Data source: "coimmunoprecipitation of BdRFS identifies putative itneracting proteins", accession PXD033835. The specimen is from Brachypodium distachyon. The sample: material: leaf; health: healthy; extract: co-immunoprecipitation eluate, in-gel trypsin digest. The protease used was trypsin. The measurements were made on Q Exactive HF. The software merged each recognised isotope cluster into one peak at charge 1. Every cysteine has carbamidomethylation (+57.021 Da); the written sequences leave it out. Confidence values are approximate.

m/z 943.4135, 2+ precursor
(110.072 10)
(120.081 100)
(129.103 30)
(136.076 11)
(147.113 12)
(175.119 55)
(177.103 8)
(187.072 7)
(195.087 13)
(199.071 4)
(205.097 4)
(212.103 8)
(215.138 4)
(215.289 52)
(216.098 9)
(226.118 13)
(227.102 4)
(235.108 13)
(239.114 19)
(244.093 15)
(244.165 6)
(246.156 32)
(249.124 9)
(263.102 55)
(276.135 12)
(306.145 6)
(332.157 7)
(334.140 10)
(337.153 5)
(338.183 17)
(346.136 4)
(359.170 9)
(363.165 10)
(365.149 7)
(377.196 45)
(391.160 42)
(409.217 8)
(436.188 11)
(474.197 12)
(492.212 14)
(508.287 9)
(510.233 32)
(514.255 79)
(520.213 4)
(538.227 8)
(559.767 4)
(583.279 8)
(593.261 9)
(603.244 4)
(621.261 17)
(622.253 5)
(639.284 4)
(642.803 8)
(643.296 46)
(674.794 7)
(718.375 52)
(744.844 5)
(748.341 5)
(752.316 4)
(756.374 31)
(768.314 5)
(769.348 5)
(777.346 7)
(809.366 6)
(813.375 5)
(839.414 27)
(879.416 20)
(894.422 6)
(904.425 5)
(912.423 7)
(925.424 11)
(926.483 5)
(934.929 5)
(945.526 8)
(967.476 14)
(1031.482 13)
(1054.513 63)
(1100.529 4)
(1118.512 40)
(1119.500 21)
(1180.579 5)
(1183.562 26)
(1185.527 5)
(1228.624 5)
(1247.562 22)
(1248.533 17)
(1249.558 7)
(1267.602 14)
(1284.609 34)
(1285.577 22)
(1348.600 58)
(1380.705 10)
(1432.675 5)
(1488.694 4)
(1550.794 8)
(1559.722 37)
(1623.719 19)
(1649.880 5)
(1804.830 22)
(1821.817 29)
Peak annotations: {"y1 +R": 175.12, "y2 +A": 246.16, "y3 +M": 377.20, "y4 +H": 514.26, "y5 +E": 643.30, "y6 +L": 756.37, "y8 +QM(+15.99)": 1031.48, "y9 +S": 1118.51, "y9 2+": 559.77, "y10 +E": 1247.56, "y11 +T": 1348.60, "y11 2+": 674.79, "y12 2+ +F": 748.34, "y14 +AG": 1623.72, "b2 +FD": 263.10, "b3 +A": 334.14, "b4 +G": 391.16, "b5 +F": 538.23, "b6 +T": 639.28, "b7 +E": 768.31, "y7-CH4SO": 839.41, "y8-CH4SO": 967.48, "y9-CH4SO": 1054.51, "y11-CH4SO 2+": 642.80, "y13-CH4SO": 1488.69, "y14-CH4SO": 1559.72, "b5-H2O": 520.21, "b6-H2O": 621.26, "a2": 235.11, "a3": 306.15, "a4": 363.17, "a5": 510.23, "internal GF-CO": 177.10, "internal DA": 187.07, "internal GF": 205.10, "internal SQ": 216.10, "internal DAG": 244.09, "internal FT": 249.12, "internal AGF": 276.14, "imm(H)": 110.07, "imm(F)": 120.08}
Proposed peptide: FDAGFTESQM(+15.99)LEHMAR
Match probability: 99%
Chemical formula: C80H120N22O27S2
Bonds covered: 13 of 15
Protein: Glycine cleavage system P protein (LOC100845191, I1HQW3)
Protein positions: 117-132
Organism: Brachypodium distachyon
Neutral mass: 1884.812 Da